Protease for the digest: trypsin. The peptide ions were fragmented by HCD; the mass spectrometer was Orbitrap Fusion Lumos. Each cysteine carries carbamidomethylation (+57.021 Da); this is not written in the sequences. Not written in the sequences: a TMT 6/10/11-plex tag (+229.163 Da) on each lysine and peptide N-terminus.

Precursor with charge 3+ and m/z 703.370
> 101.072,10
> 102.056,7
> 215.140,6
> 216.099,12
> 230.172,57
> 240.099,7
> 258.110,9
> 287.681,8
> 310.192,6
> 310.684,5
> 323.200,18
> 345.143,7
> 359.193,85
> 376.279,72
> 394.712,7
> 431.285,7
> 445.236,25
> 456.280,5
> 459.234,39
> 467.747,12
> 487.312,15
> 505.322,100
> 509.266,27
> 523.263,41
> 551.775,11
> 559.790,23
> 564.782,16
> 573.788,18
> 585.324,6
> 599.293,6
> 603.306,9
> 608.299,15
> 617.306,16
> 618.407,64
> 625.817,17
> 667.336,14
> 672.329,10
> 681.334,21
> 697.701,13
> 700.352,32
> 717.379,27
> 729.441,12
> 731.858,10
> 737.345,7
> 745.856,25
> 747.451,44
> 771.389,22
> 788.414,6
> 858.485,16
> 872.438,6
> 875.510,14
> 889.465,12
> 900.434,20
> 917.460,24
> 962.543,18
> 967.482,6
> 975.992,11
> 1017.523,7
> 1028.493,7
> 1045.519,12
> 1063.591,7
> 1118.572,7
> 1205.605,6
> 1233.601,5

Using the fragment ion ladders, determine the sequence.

The precursor appears at m/z 703.370 with charge 3+; its neutral mass is 2107.088 Da.

y-ion ladder, read starting at the C-terminus, from H2O plus a proton (19.018):
y1 376.279: +357.261 = K(+229.16)
y2 505.322: +129.043 = E
y3 618.407: +113.085 = L/I
y4 747.451: +129.044 = E
y5 875.510: +128.059 = Q
y6 962.543: +87.033 = S
y7 1063.591: +101.048 = T
What is left from the last y ion to MH+: 1044.50 = a gap (residues unknown)

b ions read from the N-terminal end; the starting point is a proton (1.007):
b? 717.379: +716.372 = a gap (residues unknown)
b? 788.414: +71.035 = A
b? 917.460: +129.046 = E
b? 1045.519: +128.059 = Q
b? 1233.601: +188.082 = possibly S + T (order not shown)

These singly charged ions give only part of the sequence: (716.372 Da)AEQTSQELEK. Leu and Ile weigh the same, so both are written L.

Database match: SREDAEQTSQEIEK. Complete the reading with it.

The gap of 716.372 is [TMT6plex]-SRED, calculated 716.366.
Peptide mass: 2107.080 Da (calculated).

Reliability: 0.99
Ions assigned:
- 101.07: imm. Q
- 102.06: imm. E
- 216.10: internal SQ
- 230.17: intact tag
- 240.10: internal EQ-H2O
- 258.11: internal EQ
- 345.14: internal SQE
- 359.19: b4++
- 376.28: y1
- 394.71: b5++
- 456.28: b2-NH3
- 459.23: b6++
- 487.31: y2-H2O
- 505.32: y2
- 523.26: b7++
- 564.78: b8-H2O++
- 573.79: b8++
- 585.32: b3-NH3
- 608.30: b9-H2O++
- 617.31: b9++
- 618.41: y3
- 672.33: b10-H2O++
- 681.33: b10++
- 697.70: prec-NH3+++
- 700.35: b4-NH3
- 717.38: b4
- 729.44: y4-H2O
- 737.35: b11-NH3++
- 745.86: b11++
- 747.45: y4
- 771.39: b5-NH3
- 788.41: b5
- 858.49: y5-NH3
- 875.51: y5
- 889.47: a6
- 900.43: b6-NH3
- 917.46: b6
- 962.54: y6
- 1017.52: a7
- 1028.49: b7-NH3
- 1045.52: b7
- 1063.59: y7
- 1205.61: a9
- 1233.60: b9